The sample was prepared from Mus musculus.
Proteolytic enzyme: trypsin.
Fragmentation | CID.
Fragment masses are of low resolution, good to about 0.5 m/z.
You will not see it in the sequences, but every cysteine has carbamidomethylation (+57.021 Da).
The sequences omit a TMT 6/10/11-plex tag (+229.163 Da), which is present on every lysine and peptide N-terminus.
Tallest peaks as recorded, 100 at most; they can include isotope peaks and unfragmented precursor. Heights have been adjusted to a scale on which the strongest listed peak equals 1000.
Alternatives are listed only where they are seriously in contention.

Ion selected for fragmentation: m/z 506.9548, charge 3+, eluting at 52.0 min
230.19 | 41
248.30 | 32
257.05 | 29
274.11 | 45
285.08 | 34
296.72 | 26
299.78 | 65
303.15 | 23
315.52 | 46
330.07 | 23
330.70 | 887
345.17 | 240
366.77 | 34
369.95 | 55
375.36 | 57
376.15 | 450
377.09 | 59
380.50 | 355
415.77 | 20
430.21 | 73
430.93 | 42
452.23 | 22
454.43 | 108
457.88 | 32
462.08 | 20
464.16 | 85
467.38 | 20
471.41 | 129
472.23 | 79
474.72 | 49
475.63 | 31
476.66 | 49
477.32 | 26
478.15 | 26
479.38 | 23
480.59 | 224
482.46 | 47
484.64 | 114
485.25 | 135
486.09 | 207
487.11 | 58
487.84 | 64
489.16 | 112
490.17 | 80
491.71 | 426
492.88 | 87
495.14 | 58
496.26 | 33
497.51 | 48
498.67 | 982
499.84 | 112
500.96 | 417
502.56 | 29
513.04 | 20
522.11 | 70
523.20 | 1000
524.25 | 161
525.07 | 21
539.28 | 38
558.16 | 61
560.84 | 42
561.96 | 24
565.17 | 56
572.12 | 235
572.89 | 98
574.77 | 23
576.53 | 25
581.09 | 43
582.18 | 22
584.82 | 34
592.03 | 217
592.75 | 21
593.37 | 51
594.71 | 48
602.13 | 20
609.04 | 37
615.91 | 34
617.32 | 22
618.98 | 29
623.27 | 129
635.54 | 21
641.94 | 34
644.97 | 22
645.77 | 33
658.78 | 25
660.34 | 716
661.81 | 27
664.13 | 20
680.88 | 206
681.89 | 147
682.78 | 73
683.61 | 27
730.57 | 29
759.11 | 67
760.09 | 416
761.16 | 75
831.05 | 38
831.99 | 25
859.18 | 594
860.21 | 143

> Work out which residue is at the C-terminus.
Lysine [K].

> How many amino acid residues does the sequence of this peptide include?
9 amino acid residues.

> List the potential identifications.
1. TTCPAVHFK: 99%

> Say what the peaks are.
523.20	y2
498.67	b7++
330.70	y3++
660.34	y3
859.18	b6
376.15	y1
500.96	parent-H2O+++
760.09	b5
380.50	b5++ or y4++
345.17	b4++
572.12	b8++
592.03	b3
524.25	y2 isotope
860.21	b6 isotope
464.16	y6++
761.16	b5 isotope
377.09	y1 isotope

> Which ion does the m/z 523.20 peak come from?
The ion at m/z 523.20 is y2, corresponding to the last 2 residues (FK), charge 1+.